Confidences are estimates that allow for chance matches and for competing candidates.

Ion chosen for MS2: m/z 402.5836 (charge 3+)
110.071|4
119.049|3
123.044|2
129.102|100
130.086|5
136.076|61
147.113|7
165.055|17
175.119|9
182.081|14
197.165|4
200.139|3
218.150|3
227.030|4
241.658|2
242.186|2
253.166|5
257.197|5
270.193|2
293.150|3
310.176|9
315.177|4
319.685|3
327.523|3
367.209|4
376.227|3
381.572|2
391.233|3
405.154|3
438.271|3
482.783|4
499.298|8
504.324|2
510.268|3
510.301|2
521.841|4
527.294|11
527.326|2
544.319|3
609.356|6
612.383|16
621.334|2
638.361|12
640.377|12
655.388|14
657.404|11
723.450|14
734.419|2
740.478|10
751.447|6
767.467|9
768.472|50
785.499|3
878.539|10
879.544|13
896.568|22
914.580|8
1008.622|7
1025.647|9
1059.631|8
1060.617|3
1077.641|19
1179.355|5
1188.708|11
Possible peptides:
1. KIREQIKKY: 99%
Molecular formula: C55H96N16O14 | Error: -0.2 ppm | Bonds covered: 7 of 8 | Source protein: Eukaryotic translation initiation factor 5 (EIF5, P55010) | Location: 288-296 | Neutral mass: 1204.729 Da
Fragment ions: 136.076 (Imm-Y), 182.081 (y1), 242.186 (b2), 257.197 (int KK), 270.193 (int IR), 293.150 (y2-NH3), 310.176 (y2), 319.685 (b5-NH3 2+), 376.227 (b6-NH3 2+), 438.271 (y3), 482.783 (y7 2+), 504.324 (b8-NH3 2+), 510.301 (b4-NH3), 527.294 (int IREQ), 527.326 (b4), 638.361 (b5-NH3), 655.388 (b5), 740.478 (a6), 751.447 (b6-NH3), 768.472 (b6), 879.544 (b7-NH3), 896.568 (b7), 1059.631 (y8-H2O), 1060.617 (y8-NH3), 1077.641 (y8)

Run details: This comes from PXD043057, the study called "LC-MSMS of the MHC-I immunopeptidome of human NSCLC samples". Sample from Homo sapiens. Frozen tumor tissue homogenized in CHAPS lysis buffer; MHC I complexes immunoprecipitated with W6/32 antibody beads, acid-eluted, peptides desalted on C18 stage tips; label-free nanoLC-MS/MS (C18, positive mode) on Q Exactive HF or Orbitrap Exploris 480. Conditions of this sample: material: lung tumor tissue; clinical group: non-small cell lung carcinoma; extract: MHC class I immunoprecipitation (W6/32), eluted peptides. The peptides were measured without protease digestion.